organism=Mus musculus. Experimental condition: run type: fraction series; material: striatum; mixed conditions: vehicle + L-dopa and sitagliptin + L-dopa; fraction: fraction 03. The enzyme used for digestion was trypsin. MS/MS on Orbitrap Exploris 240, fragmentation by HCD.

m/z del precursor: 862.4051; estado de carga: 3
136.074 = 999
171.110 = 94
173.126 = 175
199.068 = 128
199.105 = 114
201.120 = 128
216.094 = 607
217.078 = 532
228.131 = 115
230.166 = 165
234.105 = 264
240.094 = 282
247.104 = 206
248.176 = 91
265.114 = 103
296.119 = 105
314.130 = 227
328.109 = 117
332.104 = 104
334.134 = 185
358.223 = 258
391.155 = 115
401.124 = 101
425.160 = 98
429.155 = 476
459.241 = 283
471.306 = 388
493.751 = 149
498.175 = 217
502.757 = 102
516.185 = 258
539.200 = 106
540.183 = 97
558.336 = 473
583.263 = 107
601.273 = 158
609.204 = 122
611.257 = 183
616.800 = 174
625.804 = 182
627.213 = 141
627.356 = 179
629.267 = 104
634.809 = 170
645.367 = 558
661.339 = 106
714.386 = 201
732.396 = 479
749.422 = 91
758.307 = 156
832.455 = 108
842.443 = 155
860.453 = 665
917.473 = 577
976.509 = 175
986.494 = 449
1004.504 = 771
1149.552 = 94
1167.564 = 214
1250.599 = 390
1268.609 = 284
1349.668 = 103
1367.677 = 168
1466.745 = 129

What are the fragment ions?
immonium Y 136.074
PT-CO internal 171.110
LS-CO internal 173.126
PT internal 199.105
LS internal 201.120
y2-H2O 216.094
y2-NH3 217.078
VQ internal 228.131
whole tag 230.166
y2 234.105
YT-H2O internal 247.104
YT internal 265.114
PTD-H2O internal 296.119
PTD internal 314.130
TDD internal 332.104
b1 358.223
PTDD internal 429.155
b2 471.306
PTDDS internal 516.185
b3 558.336
b4-H2O 627.356
PTDDSL internal 629.267
b4 645.367
b5-H2O 714.386
b5 732.396
a6 832.455
b6-H2O 842.443
b6 860.453
b7 917.473
a8 976.509
b8-H2O 986.494
b8 1004.504
b9-H2O 1149.552
b9 1167.564
b10-H2O 1250.599
b10 1268.609
b11-H2O 1349.668
b11 1367.677
b12 1466.745

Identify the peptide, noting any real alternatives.
(tmt)-QLSSSQGSYTVVQPTDDSLEQS [secure]

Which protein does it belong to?
FERM domain-containing protein 8 (Frmd8, Q3UFK8), residues 445 to 466.

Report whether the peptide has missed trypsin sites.
No.